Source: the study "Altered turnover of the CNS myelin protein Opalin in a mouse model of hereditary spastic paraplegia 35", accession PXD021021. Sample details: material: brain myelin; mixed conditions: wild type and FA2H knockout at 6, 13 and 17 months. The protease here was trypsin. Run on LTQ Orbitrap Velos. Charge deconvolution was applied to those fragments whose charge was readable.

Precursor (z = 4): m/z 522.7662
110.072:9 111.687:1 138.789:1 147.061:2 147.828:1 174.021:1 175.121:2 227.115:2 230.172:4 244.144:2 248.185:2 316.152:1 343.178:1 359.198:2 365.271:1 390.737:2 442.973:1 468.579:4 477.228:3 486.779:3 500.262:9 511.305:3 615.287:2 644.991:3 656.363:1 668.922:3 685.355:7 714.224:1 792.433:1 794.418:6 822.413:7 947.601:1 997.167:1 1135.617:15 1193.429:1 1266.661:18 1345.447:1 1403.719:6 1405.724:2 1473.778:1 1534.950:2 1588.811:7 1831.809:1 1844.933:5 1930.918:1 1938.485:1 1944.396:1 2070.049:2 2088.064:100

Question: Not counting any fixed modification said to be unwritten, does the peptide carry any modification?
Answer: Yes. To be listed: propionamide on C6 and a TMT 6/10/11-plex tag on K10.

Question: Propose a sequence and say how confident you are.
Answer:
* SRPGLC[Propionamide]HMYK[TMT6plex]DSHTR	near certain, 99%

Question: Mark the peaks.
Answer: 175.121 -> y1, 500.262 -> y4, 615.287 -> y5, 486.779 -> y6²⁺, 1135.617 -> y7, 1266.661 -> y8, 1403.719 -> y9, 468.579 -> y9³⁺, 1844.933 -> y13, 244.144 -> b2, 511.305 -> b5, 685.355 -> b6, 343.178 -> b6²⁺, 822.413 -> b7, 477.228 -> b8²⁺, 1473.778 -> b10, 1588.811 -> b11, 227.115 -> b2-NH3, 794.418 -> a7, 2088.064 -> prec, 110.072 -> immonium H, 230.172 -> intact tag

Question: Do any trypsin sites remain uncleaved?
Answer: 1 skipped, after K10.